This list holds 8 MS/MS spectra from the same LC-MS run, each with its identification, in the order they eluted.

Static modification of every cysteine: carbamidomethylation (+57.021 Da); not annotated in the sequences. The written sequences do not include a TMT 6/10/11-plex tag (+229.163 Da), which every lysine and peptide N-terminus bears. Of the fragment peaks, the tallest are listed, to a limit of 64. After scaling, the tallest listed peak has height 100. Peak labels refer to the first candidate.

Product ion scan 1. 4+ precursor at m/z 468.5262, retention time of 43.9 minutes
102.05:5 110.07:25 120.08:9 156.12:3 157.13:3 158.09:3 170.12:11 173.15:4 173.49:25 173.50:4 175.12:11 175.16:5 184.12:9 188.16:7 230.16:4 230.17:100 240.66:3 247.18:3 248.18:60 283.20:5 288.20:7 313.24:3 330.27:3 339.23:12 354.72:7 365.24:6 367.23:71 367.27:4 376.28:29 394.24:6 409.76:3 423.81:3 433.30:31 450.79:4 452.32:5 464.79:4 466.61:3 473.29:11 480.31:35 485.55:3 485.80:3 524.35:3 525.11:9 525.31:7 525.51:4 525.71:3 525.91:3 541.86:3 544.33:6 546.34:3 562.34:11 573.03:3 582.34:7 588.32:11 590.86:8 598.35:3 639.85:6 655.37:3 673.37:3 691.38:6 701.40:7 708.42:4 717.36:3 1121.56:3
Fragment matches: 376.28 -> y1; 433.30 -> y2; 562.34 -> y3; 691.38 -> y4; 582.34 -> y6(2+); 639.85 -> y7(2+); 367.23 -> b1; 184.12 -> b1(2+); 480.31 -> b2; 240.66 -> b2(2+); 708.42 -> b4; 354.72 -> b4(2+); 590.86 -> b6(2+); 394.24 -> b6(3+); 655.37 -> b7(2+); 544.33 -> y3-H2O; 673.37 -> y4-H2O; 339.23 -> a1; 452.32 -> a2; 473.29 -> DK internal; 588.32 -> DKD internal; 701.40 -> LDKD internal; 717.36 -> DKDE internal; 102.05 -> E immonium; 110.07 -> H immonium; 230.17 -> whole tag
Sequence: HLLDKDEEGK (prob. 0.99)
Mods: only the fixed ones | Explained intensity: 63% | Order taken from the database: K5-D6

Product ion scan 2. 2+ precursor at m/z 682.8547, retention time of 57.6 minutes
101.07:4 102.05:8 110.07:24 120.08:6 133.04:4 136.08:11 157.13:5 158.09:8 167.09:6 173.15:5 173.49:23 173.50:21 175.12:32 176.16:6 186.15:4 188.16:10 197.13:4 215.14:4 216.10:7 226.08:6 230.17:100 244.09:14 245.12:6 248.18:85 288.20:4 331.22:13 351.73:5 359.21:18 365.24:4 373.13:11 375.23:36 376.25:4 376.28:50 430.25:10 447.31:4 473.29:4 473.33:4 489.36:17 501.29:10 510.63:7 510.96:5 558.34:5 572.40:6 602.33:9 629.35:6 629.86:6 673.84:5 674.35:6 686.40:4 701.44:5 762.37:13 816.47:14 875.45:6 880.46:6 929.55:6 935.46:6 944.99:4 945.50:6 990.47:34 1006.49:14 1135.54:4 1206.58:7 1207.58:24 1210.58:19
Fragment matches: 175.12 -> y1; 375.23 -> y3; 935.46 -> y8; 1006.49 -> y9; 359.21 -> b1; 430.25 -> b2; 501.29 -> b3; 602.33 -> b4; 762.37 -> b5; 875.45 -> b6; 990.47 -> b7; 158.09 -> y1-NH3; 245.12 -> y2-NH3; 331.22 -> a1; 473.29 -> a3; 673.84 -> parent-H2O(2+); 102.05 -> E immonium; 133.04 -> C(cam) immonium; 230.17 -> whole tag; 674.35 -> parent-H2O(2+) isotope
Sequence: EAATCLDLSR (prob. 0.99)
Mods: only the fixed ones | Explained intensity: 41% | Order taken from the database: L8-S9

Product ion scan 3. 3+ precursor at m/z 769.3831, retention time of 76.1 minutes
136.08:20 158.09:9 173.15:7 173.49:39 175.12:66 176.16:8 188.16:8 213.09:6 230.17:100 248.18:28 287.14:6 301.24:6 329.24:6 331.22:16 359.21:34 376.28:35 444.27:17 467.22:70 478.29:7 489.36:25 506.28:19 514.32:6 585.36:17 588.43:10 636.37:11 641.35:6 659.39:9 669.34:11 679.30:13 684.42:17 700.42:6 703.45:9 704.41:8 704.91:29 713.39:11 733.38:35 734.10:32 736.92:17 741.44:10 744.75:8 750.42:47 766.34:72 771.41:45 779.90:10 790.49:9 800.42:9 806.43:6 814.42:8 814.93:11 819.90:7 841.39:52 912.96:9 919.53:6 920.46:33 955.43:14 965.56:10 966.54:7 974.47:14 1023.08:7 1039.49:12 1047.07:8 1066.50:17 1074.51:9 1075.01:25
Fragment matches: 175.12 -> y1; 467.22 -> y3; 679.30 -> y5; 766.34 -> y6; 733.38 -> y10(2+); 974.47 -> y14(2+); 359.21 -> b1; 506.28 -> b2; 669.34 -> b3; 841.39 -> b5; 955.43 -> b6; 713.39 -> b8(2+); 814.42 -> b10(2+); 920.46 -> b12(2+); 158.09 -> y1-NH3; 287.14 -> y2-NH3; 331.22 -> a1; 478.29 -> a2; 641.35 -> a3; 213.09 -> PD internal; 700.42 -> DNIK internal; 136.08 -> Y immonium; 230.17 -> whole tag
Sequence: EFYGDNIKDSPDYER (prob. 0.99)
Mods: only the fixed ones | Explained intensity: 50% | Order taken from the database: G4-D5, I7-K8, P11-D12, Y13-E14

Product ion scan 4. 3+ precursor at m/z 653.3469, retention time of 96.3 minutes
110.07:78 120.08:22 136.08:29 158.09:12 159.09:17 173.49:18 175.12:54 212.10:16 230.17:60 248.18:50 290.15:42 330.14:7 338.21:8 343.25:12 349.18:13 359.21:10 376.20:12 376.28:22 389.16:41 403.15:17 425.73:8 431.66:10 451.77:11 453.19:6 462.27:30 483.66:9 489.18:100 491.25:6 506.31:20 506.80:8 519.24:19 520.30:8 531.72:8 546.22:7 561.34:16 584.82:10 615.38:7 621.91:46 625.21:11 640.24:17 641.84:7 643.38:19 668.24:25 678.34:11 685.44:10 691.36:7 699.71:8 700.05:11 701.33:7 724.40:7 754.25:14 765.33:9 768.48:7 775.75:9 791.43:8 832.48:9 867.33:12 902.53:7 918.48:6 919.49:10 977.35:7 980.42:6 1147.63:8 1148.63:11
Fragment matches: 175.12 -> y1; 678.34 -> y6; 791.43 -> y7; 919.49 -> y8; 343.25 -> b1; 506.31 -> b2; 643.38 -> b3; 158.09 -> y1-NH3; 615.38 -> a3; 110.07 -> H immonium; 136.08 -> Y immonium; 230.17 -> whole tag
Sequence: LYHPNNAQLGMAIMR (prob. 0.99)
Mods: only the fixed ones | Explained intensity: 28% | Order taken from the database: P4-A7, G10-M14

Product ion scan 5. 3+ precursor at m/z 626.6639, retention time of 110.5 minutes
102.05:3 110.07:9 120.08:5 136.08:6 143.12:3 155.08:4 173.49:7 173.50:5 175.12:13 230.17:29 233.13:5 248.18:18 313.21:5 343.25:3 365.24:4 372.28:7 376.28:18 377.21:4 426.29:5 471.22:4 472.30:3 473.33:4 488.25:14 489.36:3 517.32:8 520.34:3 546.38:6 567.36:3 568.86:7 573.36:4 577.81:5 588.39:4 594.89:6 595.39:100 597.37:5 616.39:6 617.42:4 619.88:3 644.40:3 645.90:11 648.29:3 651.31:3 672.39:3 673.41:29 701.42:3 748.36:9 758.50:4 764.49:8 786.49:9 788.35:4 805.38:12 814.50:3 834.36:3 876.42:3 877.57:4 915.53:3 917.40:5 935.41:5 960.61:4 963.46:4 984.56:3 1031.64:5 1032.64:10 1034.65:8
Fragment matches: 175.12 -> y1; 488.25 -> y4; 651.31 -> y5; 748.36 -> y6; 805.38 -> y7; 876.42 -> y8; 963.46 -> y9; 343.25 -> b1; 517.32 -> b3; 616.39 -> b4; 673.41 -> b5; 786.49 -> b6; 915.53 -> b7; 471.22 -> y4-NH3; 984.56 -> b8-H2O; 588.39 -> a4; 758.50 -> a6; 102.05 -> E immonium; 136.08 -> Y immonium; 230.17 -> whole tag
Sequence: LSSVGLESAGPYPTDR (prob. 0.99)
Mods: only the fixed ones | Explained intensity: 33% | Order taken from the database: P13-D15

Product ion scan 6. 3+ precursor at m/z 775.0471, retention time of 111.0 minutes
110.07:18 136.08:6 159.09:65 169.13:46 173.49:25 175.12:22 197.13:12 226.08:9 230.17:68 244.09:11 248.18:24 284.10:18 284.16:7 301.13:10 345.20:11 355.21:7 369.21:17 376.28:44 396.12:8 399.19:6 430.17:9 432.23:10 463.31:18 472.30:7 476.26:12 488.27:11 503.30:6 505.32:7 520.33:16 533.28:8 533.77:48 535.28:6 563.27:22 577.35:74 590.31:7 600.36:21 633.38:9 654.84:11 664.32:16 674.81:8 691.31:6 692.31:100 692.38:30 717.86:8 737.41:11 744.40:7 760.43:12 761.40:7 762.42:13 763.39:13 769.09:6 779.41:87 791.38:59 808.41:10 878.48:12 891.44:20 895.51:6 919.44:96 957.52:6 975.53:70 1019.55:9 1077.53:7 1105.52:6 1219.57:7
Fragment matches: 376.28 -> y1; 463.31 -> y2; 520.33 -> y3; 577.35 -> y4; 692.38 -> y5; 779.41 -> y6; 878.48 -> y7; 975.53 -> y8; 488.27 -> y8(2+); 345.20 -> b1; 432.23 -> b2; 563.27 -> b3; 692.31 -> b4; 791.38 -> b5; 919.44 -> b6; 1105.52 -> b7; 1219.57 -> b8; 503.30 -> y3-NH3; 761.40 -> y6-H2O; 957.52 -> y8-H2O; 535.28 -> a3; 664.32 -> a4; 763.39 -> a5; 891.44 -> a6; 1077.53 -> a7; 169.13 -> PV-CO internal; 197.13 -> PV internal; 226.08 -> NE-H2O internal; 244.09 -> NE internal; 284.16 -> PVS internal; 301.13 -> WN internal; 399.19 -> PVSD internal; 430.17 -> WNE internal; 159.09 -> W immonium; 230.17 -> whole tag
Sequence: DSMEVQWNEPVSDGGSK (prob. 0.99)
Mods: only the fixed ones | Explained intensity: 73% | Order taken from the database: none

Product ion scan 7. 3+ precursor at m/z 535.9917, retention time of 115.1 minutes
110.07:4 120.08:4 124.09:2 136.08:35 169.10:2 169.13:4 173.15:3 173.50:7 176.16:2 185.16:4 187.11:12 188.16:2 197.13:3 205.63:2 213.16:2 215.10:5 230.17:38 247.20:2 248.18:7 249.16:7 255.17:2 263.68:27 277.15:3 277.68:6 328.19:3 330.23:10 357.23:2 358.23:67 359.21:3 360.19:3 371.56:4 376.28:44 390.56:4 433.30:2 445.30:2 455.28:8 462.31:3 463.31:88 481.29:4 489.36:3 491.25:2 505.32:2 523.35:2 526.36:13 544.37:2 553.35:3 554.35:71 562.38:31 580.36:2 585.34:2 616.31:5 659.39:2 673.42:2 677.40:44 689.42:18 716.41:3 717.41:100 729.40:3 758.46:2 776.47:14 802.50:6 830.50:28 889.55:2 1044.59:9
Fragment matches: 376.28 -> y1; 463.31 -> y2; 562.38 -> y3; 677.40 -> y4; 776.47 -> y5; 889.55 -> y6; 358.23 -> b1; 455.28 -> b2; 554.35 -> b3; 717.41 -> b4; 830.50 -> b5; 1044.59 -> b7; 445.30 -> y2-H2O; 544.37 -> y3-H2O; 659.39 -> y4-H2O; 758.46 -> y5-H2O; 330.23 -> a1; 526.36 -> a3; 689.42 -> a4; 802.50 -> a5; 169.10 -> VS-H2O internal; 169.13 -> PV-CO internal; 185.16 -> IV-CO internal; 187.11 -> VS internal; 197.13 -> PV internal; 213.16 -> IV internal; 215.10 -> VD internal; 249.16 -> YI-CO internal; 277.15 -> YI internal; 328.19 -> IVD internal; 360.19 -> PVY internal; 491.25 -> YIVD internal; 136.08 -> Y immonium; 230.17 -> whole tag
Sequence: QPVYIVDVSK (prob. 0.99)
Mods: only the fixed ones | Explained intensity: 85% | Order taken from the database: none

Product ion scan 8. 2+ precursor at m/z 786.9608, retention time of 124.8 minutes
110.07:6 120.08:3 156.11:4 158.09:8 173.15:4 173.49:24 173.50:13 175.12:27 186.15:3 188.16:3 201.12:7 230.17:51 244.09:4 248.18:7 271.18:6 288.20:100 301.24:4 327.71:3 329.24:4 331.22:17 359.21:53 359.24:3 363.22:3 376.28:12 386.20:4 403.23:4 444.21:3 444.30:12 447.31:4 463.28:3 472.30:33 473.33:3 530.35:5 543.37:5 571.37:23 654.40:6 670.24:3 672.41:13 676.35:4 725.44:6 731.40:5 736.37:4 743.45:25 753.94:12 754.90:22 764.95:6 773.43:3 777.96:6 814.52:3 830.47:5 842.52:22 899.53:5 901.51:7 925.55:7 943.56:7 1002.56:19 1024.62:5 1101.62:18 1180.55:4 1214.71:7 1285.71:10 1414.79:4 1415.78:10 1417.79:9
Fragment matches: 175.12 -> y1; 288.20 -> y2; 403.23 -> y3; 731.40 -> y6; 830.47 -> y7; 901.51 -> y8; 1002.56 -> y9; 1101.62 -> y10; 1214.71 -> y11; 359.21 -> b1; 472.30 -> b2; 571.37 -> b3; 672.41 -> b4; 743.45 -> b5; 842.52 -> b6; 943.56 -> b7; 1285.71 -> b10; 158.09 -> y1-NH3; 271.18 -> y2-NH3; 386.20 -> y3-NH3; 654.40 -> b4-H2O; 725.44 -> b5-H2O; 925.55 -> b7-H2O; 1024.62 -> b8-H2O; 331.22 -> a1; 444.30 -> a2; 543.37 -> a3; 814.52 -> a6; 777.96 -> parent-H2O(2+); 201.12 -> VT internal; 244.09 -> QD internal; 444.21 -> TVQD internal; 230.17 -> whole tag
Sequence: EIVTAVTVQDLR (prob. 0.99)
Mods: only the fixed ones | Explained intensity: 73% | Order taken from the database: V8-Q9

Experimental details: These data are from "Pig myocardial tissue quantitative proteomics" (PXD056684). The sample was obtained from Sus scrofa domesticus. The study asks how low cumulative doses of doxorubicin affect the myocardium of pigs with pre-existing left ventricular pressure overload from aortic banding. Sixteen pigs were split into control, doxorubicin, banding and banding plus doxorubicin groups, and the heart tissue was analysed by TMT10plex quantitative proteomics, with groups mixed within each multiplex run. Experimental condition: strain: Large White; material: myocardial tissue. For digestion, trypsin was used. Which instrument and fragmentation? Orbitrap Fusion and HCD.